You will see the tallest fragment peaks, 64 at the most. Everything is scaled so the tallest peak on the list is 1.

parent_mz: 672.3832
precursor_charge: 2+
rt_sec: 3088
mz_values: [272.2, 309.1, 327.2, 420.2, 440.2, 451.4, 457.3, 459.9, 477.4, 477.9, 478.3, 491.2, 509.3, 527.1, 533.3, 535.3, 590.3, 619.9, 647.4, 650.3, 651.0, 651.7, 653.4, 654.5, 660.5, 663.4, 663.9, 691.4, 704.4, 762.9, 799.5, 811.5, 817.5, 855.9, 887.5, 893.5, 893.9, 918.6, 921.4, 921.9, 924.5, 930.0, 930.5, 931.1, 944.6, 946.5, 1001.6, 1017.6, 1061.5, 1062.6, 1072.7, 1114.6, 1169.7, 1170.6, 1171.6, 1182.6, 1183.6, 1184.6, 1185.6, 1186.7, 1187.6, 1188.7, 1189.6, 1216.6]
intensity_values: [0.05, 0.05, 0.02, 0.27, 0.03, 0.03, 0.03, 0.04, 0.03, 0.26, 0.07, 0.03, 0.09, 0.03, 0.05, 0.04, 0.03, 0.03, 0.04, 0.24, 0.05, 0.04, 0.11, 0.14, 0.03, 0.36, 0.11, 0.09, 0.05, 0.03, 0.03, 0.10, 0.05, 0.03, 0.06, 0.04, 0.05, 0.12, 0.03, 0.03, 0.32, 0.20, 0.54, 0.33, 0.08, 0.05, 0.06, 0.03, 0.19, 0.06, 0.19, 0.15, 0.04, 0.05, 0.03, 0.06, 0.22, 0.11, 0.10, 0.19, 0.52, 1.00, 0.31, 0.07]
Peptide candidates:
1) (tmtpro)-DIGTPVGGPAR: 98%
Formula: C52[13C]7H99N15[15N]2O18 | Calculated monoisotopic mass: 1342.7530 Da | Precursor mass error: -0.8 ppm | Bonds covered: 8 of 10 | Protein: Carrier domain-containing protein (KY5_2298c, A0A291Q723) | Residues: 1383-1393
Matched peaks: 420.2 b1; 440.2 y5-NH3; 457.3 y5; 533.3 b2; 590.3 b3; 653.4 y7; 663.4 parent-H2O^2; 691.4 b4; 811.5 y9; 887.5 b6; 924.5 y10; 944.6 b7; 1001.6 b8; 1169.7 b10

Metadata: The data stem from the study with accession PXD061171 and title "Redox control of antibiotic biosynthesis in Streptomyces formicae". The origin of the sample is Streptomyces formicae. Recorded for this sample: material: whole-cell biomass; medium: SFM agar; time: 5 days growth. The proteins had been digested by trypsin. Instrument: Orbitrap Eclipse; fragmentation: CID. Low-resolution MS/MS; allow 0.5 m/z on fragment masses.